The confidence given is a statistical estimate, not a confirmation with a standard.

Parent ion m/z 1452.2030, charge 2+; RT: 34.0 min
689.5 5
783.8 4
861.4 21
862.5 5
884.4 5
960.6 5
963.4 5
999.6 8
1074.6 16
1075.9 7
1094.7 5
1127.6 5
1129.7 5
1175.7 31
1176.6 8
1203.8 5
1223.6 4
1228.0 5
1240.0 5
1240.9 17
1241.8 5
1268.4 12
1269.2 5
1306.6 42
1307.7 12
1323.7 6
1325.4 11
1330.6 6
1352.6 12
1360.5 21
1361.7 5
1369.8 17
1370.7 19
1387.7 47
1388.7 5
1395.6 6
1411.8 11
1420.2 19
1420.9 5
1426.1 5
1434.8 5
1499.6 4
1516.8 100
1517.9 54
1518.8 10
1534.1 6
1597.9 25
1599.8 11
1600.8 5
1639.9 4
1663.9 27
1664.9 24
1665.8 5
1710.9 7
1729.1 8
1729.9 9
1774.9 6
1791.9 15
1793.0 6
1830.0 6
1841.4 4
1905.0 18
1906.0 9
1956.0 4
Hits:
1. LAALGQNDTDLQM[+15.9949]PIMTNVGDEAWGVK, probability 99%
Modified residues: oxidation on M13
Molecular formula: C124H199N33O43S2
Error: +2.5 ppm
Explained intensity: 75%
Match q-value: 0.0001
Protein's organism: Eubacterium limosum
Precursor neutral mass: 2902.391 Da
Peak identities: y(6) at 689.5, y(8) at 861.4, y(8) iso1 at 862.5, b(9) at 884.4, y(9) at 960.6, b(10) at 999.6, y(10) at 1074.6, b(11)-H2O at 1094.7, y(11) at 1175.7, y(11) iso1 at 1176.6, b(12)-NH3 at 1223.6, b(12) at 1240.9, b(12) iso1 at 1241.8, y(23)++ at 1268.4, y(12) at 1306.6, y(12) iso1 at 1307.7, y(25)++ at 1360.5, b(13)-H2O at 1369.8, b(13)-NH3 at 1370.7, b(13) at 1387.7, b(13) iso1 at 1388.7, y(14) at 1516.8, y(14) iso1 at 1517.9, b(15) at 1597.9, y(15) at 1663.9, y(15) iso1 at 1664.9, b(16)-H2O at 1710.9, y(16)-NH3 at 1774.9, y(16) at 1791.9, y(16) iso1 at 1793.0, b(17) at 1830.0, y(17) at 1905.0, y(17) iso1 at 1906.0

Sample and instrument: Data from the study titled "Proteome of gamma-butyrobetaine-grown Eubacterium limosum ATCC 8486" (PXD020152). Organism: Eubacterium limosum. The protease used was trypsin. Instrument | Orbitrap Fusion. Fragment tolerance: 0.5 m/z.